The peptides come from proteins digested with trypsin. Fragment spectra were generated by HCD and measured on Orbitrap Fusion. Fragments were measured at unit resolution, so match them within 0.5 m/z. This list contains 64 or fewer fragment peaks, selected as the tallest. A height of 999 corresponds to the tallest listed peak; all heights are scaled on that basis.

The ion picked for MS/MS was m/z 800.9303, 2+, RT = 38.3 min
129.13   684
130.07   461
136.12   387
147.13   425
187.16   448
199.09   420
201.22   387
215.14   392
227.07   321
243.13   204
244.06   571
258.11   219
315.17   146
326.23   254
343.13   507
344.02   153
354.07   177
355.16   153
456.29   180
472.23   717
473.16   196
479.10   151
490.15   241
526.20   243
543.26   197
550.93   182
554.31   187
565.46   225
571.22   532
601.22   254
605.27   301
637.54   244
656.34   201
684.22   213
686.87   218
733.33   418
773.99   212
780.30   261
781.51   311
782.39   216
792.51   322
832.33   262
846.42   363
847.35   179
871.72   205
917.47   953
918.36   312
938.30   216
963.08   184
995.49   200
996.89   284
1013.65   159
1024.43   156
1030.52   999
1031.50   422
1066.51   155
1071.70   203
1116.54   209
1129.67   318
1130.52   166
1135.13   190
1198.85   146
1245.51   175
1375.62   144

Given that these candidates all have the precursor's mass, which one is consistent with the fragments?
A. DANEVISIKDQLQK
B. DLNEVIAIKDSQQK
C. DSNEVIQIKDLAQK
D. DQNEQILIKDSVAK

B, namely DLNEVIAIKDSQQK. Matched ions (b and y): 3 for A, 16 for B, 2 for C and 2 for D.

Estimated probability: 0.99
Peaks accounted for:
| m/z | ion |
|---|---|
| 129.13 | y1-H2O |
| 147.13 | y1 |
| 201.22 | a2 |
| 258.11 | y2-NH3 |
| 315.17 | a3 |
| 326.23 | b3-NH3 |
| 343.13 | b3 |
| 472.23 | b4 |
| 490.15 | y4 |
| 543.26 | a5 |
| 554.31 | b5-NH3 |
| 565.46 | y10 2+ |
| 571.22 | b5 |
| 605.27 | y5 |
| 656.34 | a6 |
| 684.22 | b6 |
| 686.87 | y12 2+ |
| 733.33 | y6 |
| 846.42 | y7 |
| 847.35 | y7 iso1 |
| 917.47 | y8 |
| 918.36 | y8 iso1 |
| 1030.52 | y9 |
| 1031.50 | y9 iso1 |
| 1129.67 | y10 |
| 1130.52 | y10 iso1 |